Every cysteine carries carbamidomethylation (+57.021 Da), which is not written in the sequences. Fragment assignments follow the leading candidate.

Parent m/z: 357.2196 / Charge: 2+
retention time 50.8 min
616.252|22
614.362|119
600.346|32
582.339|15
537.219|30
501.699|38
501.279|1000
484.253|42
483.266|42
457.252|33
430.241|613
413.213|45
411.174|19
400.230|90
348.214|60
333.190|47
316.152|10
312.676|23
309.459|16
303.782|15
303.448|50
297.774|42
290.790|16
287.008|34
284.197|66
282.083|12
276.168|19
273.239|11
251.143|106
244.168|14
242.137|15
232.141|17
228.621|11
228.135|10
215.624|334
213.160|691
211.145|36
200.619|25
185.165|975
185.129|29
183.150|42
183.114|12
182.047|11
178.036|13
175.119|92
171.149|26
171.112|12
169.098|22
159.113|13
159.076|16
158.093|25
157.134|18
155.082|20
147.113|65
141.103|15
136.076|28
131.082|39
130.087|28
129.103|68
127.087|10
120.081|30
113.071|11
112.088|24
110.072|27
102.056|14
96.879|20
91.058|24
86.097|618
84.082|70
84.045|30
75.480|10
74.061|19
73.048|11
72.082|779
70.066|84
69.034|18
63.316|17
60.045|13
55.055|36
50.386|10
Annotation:
* 175.12 = y1
* 276.17 = y2
* 333.19 = y3
* 430.24 = y4
* 215.62 = y4^2
* 501.28 = y5
* 251.14 = y5^2
* 614.36 = y6
* 213.16 = b2
* 284.20 = b3
* 158.09 = y1-17
* 413.21 = y4-17
* 483.27 = y5-18
* 484.25 = y5-17
* 242.14 = y5-18^2
* 185.17 = a2
* 348.21 = precursor-18^2
* 127.09 = int PG-28
* 131.08 = int GT-28
* 141.10 = int AP-28
* 155.08 = int PG
* 157.13 = int LA-28
* 159.08 = int GT
* 169.10 = int AP
* 185.13 = int LA
* 70.07 = imm(P)
* 72.08 = imm(V)
* 74.06 = imm(T)
* 86.10 = imm(L/I)
* 112.09 = imm(R-17)
Sequence: VLAPGTR
Confidence: secure
Chemical formula: C31H56N10O9
Precursor error: +2.1 ppm
Intensity explained: 82%
Cleavages seen: 6 of 6
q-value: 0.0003
Protein match: Aromatic/aminoadipate aminotransferase 1 (ARO8, P53090)
Residues: 306-312
Observed mass: 712.425 Da
Order not shown by the fragments: none

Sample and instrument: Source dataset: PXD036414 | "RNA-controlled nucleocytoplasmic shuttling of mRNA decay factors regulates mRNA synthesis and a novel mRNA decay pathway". In terms of species, the sample is from Saccharomyces cerevisiae. Sample details: treatment: anti-FLAG pull-down (bait Xrn1-FLAG); extract: SDS-PAGE in-gel tryptic digest. The proteins had been digested by trypsin. Precursors were fragmented using HCD; instrument: Q Exactive.